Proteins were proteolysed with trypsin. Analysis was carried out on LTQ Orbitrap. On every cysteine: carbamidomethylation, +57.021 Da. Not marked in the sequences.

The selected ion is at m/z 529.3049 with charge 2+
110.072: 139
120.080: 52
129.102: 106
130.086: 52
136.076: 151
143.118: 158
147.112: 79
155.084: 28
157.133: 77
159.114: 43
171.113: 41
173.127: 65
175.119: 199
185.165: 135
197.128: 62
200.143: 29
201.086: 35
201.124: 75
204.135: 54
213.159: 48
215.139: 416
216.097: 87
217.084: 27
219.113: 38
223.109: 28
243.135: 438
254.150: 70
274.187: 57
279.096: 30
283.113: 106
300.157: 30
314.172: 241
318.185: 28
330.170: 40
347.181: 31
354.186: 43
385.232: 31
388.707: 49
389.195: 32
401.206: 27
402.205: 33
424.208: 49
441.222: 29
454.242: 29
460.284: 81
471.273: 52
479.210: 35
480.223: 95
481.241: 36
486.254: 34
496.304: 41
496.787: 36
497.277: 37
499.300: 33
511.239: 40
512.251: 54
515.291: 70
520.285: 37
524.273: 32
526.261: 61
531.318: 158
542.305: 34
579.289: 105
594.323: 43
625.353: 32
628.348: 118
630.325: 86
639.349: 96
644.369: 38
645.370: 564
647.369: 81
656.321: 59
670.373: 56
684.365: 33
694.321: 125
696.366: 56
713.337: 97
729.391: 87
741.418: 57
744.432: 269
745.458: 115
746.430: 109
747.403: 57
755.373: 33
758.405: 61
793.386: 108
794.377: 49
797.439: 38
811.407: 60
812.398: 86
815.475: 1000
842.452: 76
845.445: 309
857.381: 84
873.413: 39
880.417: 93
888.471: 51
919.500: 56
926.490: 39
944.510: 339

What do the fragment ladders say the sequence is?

At charge 2+, a precursor m/z of 529.3049 gives a neutral mass of 1056.595 Da.

The y-ion series, read from the C-terminus, with a start of 19.018 (water plus a proton):
y1 175.119: +156.101 = R
y2 274.187: +99.068 = V
y? 460.284: +186.097 = a gap, perhaps W, or S + V
y? 531.318: +71.034 = A
y? 645.370: +114.052 = N
y? 744.432: +99.062 = V
y? 815.475: +71.043 = A
y? 944.510: +129.035 = E
From the final y ion to the whole peptide (MH+): 113.09 = L/I

b series read N-terminus first; origin at a proton (1.007):
b2 243.135: +242.128 = a gap, perhaps E + L/I, or K + N
b3 314.172: +71.037 = A

The steps fix LEAVNA[186.097 Da]VR, where a mass stands for residues that they leave open. Leu and Ile weigh the same, so both are written L.

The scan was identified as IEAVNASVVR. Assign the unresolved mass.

- SV: calculated 186.100, observed 186.097
The peptide's calculated mass is 1056.593 Da.

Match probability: 99%
Assigned peaks: 175.119 [y1 +R] | 274.187 [y2 +V] | 460.284 [y4 +SV] | 531.318 [y5 +A] | 645.370 [y6 +N] | 744.432 [y7 +V] | 815.475 [y8 +A] | 944.510 [y9 +E] | 243.135 [b2 +IE] | 314.172 [b3 +A] | 628.348 [y6-NH3] | 926.490 [y9-H2O] | 215.139 [a2] | 143.118 [AV-CO internal] | 171.113 [AV internal] | 201.086 [EA internal] | 300.157 [EAV internal]